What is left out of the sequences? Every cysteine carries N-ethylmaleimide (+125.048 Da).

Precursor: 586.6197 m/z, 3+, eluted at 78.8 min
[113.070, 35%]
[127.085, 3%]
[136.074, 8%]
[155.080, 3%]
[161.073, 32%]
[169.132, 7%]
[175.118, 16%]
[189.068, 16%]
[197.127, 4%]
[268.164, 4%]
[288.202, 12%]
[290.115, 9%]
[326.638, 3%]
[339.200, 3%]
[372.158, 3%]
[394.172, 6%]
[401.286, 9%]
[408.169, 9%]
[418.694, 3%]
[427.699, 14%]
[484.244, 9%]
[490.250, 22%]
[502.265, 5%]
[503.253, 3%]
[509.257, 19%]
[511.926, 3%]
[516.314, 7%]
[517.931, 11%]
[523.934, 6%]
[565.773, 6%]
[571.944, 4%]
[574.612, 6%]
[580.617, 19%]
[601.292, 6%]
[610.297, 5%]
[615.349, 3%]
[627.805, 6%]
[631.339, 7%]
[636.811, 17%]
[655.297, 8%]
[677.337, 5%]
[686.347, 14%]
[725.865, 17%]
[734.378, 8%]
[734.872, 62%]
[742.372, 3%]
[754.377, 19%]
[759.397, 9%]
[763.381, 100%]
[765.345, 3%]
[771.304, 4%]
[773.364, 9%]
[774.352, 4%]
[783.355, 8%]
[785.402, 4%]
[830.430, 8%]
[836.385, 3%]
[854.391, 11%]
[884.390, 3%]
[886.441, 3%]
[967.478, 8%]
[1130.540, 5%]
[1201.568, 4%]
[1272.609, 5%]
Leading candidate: GMTPVAAYLAQDDIIR plus an aluminium ion in place of three protons (+23.958 Da), site not determined (90%)
Neutral mass: 1756.837 Da
Peak identities:
175.118  y1
288.202  y2
401.286  y3
516.314  y4
655.297  y5
783.355  y6
854.391  y7
427.699  y7(2+)
967.478  y8
484.244  y8(2+)
1130.540  y9
565.773  y9(2+)
1201.568  y10
601.292  y10(2+)
1272.609  y11
636.811  y11(2+)
686.347  y12(2+)
734.872  y13(2+)
490.250  y13(3+)
785.402  y14(2+)
523.934  y14(3+)
189.068  b2
290.115  b3
765.345  y6-H2O
836.385  y7-H2O
418.694  y7-H2O(2+)
627.805  y11-H2O(2+)
677.337  y12-H2O(2+)
725.865  y13-H2O(2+)
610.297  b7-H2O
773.364  b8-H2O
886.441  b9-H2O
161.073  a2
580.617  p-H2O(3+)
169.132  PV-CO internal
197.127  PV internal
268.164  PVA internal
339.200  PVAA internal
502.265  PVAAY internal
615.349  PVAAYL internal
136.074  immonium Y

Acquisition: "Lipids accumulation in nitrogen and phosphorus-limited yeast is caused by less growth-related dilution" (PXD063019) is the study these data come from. The study covers Yarrowia lipolytica and Rhodotorula toruloides. Sample details: strain: IFO0880; material: cells; method: label-free data-dependent acquisition, Orbitrap Fusion Lumos. Digested with trypsin. Fragmentation was carried out by HCD.